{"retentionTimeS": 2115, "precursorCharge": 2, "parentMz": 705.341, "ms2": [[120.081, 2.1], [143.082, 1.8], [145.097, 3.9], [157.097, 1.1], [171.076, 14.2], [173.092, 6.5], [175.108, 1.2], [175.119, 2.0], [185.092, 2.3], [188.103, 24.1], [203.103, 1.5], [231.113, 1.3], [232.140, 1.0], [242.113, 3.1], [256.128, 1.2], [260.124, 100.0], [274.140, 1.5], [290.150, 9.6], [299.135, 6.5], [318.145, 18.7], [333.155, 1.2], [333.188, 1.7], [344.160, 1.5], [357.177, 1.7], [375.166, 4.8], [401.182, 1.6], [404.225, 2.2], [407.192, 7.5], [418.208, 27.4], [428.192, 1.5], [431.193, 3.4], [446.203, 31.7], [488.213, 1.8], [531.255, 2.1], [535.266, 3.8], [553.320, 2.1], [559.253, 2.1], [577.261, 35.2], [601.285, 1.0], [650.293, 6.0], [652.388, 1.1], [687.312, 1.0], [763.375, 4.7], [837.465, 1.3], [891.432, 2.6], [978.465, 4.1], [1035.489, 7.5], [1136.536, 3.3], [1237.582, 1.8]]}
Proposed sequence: TATTGSQIDMATGR
Reliability: 90%
Not ruled out: -
Bond coverage: 12 of 13; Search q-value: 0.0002; Source protein: Phospholipid-transporting ATPase (A0A0F7SG86); Residues: 1367-1380; Protein's organism: Phaffia rhodozyma
Peak identities: 175.12 [y1+] | 232.14 [y2+] | 333.19 [y3+] | 404.23 [y4+] | 535.27 [y5+] | 650.29 [y6+] | 763.38 [y7+] | 891.43 [y8+] | 978.47 [y9+] | 1035.49 [y10+] | 1136.54 [y11+] | 1237.58 [y12+] | 173.09 [b2+] | 274.14 [b3+] | 256.13 [b3-H2O+] | 357.18 [b4-H2O+] | 145.10 [a2+]

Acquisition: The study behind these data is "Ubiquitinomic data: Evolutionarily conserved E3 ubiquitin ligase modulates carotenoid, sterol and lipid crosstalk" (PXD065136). Sample origin: Phaffia rhodozyma. The peptides come from proteins digested with trypsin. Instrument: Q Exactive HF-X (fragmentation by HCD).